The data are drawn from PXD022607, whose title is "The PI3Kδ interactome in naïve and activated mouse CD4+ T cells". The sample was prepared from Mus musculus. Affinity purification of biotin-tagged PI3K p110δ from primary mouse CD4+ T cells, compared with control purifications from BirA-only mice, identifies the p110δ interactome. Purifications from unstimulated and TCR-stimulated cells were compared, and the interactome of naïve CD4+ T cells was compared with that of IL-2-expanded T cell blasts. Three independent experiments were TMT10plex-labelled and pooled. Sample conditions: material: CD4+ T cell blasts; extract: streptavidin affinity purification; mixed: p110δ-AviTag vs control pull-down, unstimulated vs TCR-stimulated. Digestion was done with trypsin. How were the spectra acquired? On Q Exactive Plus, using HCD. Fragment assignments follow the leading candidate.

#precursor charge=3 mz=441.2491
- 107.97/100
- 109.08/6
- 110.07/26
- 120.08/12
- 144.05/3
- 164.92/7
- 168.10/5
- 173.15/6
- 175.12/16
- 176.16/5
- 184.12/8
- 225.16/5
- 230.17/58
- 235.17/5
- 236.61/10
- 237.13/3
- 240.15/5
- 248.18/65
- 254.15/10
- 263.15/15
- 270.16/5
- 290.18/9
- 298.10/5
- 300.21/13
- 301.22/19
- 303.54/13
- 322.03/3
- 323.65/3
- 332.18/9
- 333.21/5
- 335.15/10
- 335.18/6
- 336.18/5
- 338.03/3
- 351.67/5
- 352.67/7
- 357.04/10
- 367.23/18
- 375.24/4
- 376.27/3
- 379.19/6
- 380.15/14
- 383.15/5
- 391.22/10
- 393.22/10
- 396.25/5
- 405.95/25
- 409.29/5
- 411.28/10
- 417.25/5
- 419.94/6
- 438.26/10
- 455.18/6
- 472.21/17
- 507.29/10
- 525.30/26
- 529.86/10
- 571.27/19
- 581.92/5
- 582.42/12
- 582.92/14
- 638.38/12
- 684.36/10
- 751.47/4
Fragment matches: H immonium = 110.07 | y1 = 175.12 | b1(2+) = 184.12 | tag ion = 230.17 | y3(2+) = 236.61 | b3-18(2+) = 254.15 | b3(2+) = 263.15 | y2 = 335.15 | b1 = 367.23 | b2 = 438.26 | y3-17 = 455.18 | y3 = 472.21 | b3-18 = 507.29 | b3 = 525.30 | y4 = 571.27 | b4 = 638.38 | y5 = 684.36 | b5 = 751.47
Match: (tmt)-HASILVHC(cam)R - secure, 99%
PTMs: a TMT 6/10/11-plex tag on the N-terminus and carbamidomethylation on C8; Elemental formula: C54[13C]4H97N18[15N]O14S; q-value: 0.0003; Source protein: Receptor-type tyrosine-protein phosphatase C (Ptprc, P06800); Protein's organism: Mus musculus; Stretches of unproven order: none